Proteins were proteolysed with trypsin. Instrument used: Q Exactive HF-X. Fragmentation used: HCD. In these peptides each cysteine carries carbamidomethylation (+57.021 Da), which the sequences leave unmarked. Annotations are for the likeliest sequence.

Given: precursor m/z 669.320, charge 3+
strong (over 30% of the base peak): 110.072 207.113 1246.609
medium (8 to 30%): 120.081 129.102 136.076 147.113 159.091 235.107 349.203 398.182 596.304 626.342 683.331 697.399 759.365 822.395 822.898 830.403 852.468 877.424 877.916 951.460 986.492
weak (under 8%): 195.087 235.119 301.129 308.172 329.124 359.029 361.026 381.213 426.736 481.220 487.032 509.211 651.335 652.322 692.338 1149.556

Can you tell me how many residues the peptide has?
18 amino acid residues.

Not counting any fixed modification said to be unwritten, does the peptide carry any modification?
Nope.

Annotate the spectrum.
y1	147.113
y3	381.213
y6	596.304
y7	759.365
y8	830.403
y10	986.492
y11	1149.556
y12	1246.609
y13(2+)	692.338
y15(2+)	822.395
b2	235.107
y1-H2O	129.102
y13-H2O(2+)	683.331
y16-H2O(2+)	877.424
y16-NH3(2+)	877.916
a2	207.113
int. HP	235.119
int. YH	301.129
int. PYH	398.182
immonium H	110.072
immonium F	120.081
immonium Y	136.076
y15(2+) iso1	822.898

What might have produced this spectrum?
SFQPYHPYGVAYSGASFK - near certain, 99%

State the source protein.
Predicted membrane protein (A0A0F7SRC6), residues 518 to 535.

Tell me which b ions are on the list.
b2.

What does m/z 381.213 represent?
The ion observed at m/z 381.213 is y3. It represents the last 3 residues (SFK), charge 1+.

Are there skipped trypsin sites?
Missed cleavages: none.